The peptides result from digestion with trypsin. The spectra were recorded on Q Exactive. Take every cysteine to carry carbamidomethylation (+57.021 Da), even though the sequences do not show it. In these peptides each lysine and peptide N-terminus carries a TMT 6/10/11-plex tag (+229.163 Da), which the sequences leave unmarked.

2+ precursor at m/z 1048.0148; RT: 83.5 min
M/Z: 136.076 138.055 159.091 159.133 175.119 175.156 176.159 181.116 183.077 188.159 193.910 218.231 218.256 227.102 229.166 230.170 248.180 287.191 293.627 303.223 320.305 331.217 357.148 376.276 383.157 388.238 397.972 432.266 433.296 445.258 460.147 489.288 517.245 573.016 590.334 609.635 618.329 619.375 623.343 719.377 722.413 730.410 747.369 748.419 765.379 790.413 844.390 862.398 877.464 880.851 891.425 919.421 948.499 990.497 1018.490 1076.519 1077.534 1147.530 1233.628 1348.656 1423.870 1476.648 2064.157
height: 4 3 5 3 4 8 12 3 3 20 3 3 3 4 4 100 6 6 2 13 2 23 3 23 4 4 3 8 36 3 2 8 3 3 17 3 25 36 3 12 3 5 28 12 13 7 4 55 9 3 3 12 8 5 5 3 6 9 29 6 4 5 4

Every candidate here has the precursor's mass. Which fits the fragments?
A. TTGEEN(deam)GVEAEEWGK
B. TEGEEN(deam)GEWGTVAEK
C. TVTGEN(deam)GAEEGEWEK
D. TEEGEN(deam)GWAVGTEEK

Answer: A
Series b and y, matched ions: 19 for A, 2 for B, 3 for C and 2 for D.

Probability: 0.99
Matched peaks: [(230.17, "intact tag"), (862.40, "b6"), (619.38, "y3"), (433.30, "y2"), (1233.63, "y9"), (747.37, "b5"), (618.33, "b4"), (376.28, "y1"), (331.22, "b1"), (590.33, "a4"), (303.22, "a1"), (748.42, "y4"), (719.38, "a5"), (919.42, "b7"), (877.46, "y5"), (1147.53, "b9"), (948.50, "y6"), (432.27, "b2"), (489.29, "b3"), (1348.66, "y10"), (1077.53, "y7"), (1018.49, "b8"), (159.09, "immonium W"), (990.50, "a8"), (730.41, "y4-H2O"), (1476.65, "b12"), (844.39, "b6-H2O"), (891.43, "a7")]